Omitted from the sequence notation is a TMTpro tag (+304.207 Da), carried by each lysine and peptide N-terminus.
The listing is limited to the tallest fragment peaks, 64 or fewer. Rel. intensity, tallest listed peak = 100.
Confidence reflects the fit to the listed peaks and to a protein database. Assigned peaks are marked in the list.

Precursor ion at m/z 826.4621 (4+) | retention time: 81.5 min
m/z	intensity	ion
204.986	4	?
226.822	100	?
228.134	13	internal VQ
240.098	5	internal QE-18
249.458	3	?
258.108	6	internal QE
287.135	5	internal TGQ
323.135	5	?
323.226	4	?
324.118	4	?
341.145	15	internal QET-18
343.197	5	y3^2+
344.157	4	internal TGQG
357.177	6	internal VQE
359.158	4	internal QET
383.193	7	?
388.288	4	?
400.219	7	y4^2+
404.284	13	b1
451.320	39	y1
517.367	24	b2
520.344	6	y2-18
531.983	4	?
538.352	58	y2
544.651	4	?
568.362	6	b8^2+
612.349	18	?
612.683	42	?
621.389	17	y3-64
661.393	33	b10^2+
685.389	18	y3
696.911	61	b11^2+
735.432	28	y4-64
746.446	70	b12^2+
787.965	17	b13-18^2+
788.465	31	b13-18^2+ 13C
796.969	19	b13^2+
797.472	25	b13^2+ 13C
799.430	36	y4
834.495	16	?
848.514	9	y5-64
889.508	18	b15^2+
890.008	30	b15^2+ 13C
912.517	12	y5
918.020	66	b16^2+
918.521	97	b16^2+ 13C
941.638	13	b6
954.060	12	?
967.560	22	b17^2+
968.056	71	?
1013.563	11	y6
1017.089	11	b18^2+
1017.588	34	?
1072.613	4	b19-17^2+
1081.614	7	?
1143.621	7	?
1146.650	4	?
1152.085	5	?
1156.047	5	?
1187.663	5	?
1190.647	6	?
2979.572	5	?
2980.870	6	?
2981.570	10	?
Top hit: VLPITIHGDAAVTGQGVVQETLNM(ox)SK [99%]
Formula: C132[13C]14H246N34[15N]4O45S; Calculated mass: 3301.8201 Da; Error: -0.2 ppm; Matched intensity: 69%; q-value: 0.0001; Measured neutral mass: 3301.819 Da

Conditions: Proteins were subjected to digestion with trypsin. What were the spectra measured on? Orbitrap Fusion Lumos.